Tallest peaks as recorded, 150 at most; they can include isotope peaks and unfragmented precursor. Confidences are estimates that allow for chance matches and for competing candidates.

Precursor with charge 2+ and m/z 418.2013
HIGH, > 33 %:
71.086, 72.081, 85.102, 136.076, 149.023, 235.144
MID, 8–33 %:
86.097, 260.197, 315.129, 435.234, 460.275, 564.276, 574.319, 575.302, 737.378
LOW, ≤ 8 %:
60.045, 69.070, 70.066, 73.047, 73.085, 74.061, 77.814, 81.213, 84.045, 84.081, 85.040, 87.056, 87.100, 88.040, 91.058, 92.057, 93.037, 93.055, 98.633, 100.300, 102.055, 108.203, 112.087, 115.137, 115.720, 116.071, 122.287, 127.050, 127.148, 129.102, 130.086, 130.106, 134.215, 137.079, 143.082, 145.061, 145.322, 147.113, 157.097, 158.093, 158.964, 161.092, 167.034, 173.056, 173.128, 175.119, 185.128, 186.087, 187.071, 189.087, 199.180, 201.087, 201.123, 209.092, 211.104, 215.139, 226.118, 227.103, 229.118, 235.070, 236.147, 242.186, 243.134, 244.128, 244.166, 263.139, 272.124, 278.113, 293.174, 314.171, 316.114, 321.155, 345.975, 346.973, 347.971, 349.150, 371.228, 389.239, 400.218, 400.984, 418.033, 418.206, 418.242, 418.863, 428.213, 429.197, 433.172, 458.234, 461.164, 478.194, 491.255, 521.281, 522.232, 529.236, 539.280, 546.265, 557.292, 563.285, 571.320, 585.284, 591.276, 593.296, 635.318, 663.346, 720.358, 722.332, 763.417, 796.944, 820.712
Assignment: DGVEPYR
Assignment confidence: 0.99
Mods: none; Formula: C36H54N10O13; Error: +1.0 ppm; Explained intensity: 34%; Backbone bonds with an ion: 4 of 6; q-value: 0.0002; Stretches of unproven order: D1-G2, P5-Y6
Assignments: [(70.066, "P immonium"), (72.081, "V immonium"), (73.085, "V immonium iso1"), (84.045, "E-H2O immonium"), (88.040, "a1"), (102.055, "E immonium"), (112.087, "R-NH3 immonium"), (136.076, "Y immonium"), (137.079, "Y immonium iso1"), (145.061, "a2"), (158.093, "y1-NH3"), (173.056, "b2"), (175.119, "y1"), (244.128, "a3"), (272.124, "b3"), (321.155, "y2-NH3"), (435.234, "y3"), (546.265, "y4-H2O"), (564.276, "y4"), (663.346, "y5")]

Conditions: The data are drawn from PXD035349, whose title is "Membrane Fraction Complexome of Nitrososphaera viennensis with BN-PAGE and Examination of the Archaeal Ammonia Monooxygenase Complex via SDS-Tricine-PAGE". The material is from Nitrososphaera viennensis EN76. Membrane fractions were isolated by ultracentrifugation, solubilised with DDM and separated by 3-12% BN-PAGE or 15% SDS-Tricine-PAGE. Gel bands were reduced, alkylated and digested with trypsin, chymotrypsin or GluC, then desalted on C18 StageTips. Analysis by nanoLC-MS/MS on a Q Exactive HF-X with HCD. Conditions of this sample: strain: EN76; material: membrane fraction; medium: freshwater medium with ammonium chloride and pyruvate; setting: continuous bioreactor culture; extract: n-dodecyl-beta-D-maltoside solubilised membrane proteins, gel bands. Digestion: trypsin. Charge deconvolution was applied to those fragments whose charge was readable.